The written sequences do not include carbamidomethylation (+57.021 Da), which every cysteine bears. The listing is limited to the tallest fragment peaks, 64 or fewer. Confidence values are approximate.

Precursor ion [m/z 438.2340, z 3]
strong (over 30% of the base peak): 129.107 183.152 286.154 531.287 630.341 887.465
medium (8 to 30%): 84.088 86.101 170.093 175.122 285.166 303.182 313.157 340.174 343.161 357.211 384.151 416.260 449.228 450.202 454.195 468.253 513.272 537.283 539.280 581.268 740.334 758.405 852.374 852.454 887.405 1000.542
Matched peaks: y1 +R at 175.12 | y2 +Q at 303.18 | y3 +L at 416.26 | y4 +D at 531.29 | y6 +QV at 758.41 | y7 +E at 887.47 | y8 +I at 1000.54 | y2-H2O at 285.17 | y2-NH3 at 286.15 | y4-H2O at 513.27 | int QVD at 343.16
Match: GSAPIEQVDLQR (prob. 99%)
Molecular formula: C55H93N17O20
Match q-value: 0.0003
From protein: Glycerol-3-phosphate dehydrogenase [NAD(P)+] (gpsA, O25614)
Observed mass: 1311.680 Da

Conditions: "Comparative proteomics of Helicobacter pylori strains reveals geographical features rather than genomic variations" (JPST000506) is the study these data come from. Sample details: organism: Helicobacter pylori. The protease used was trypsin.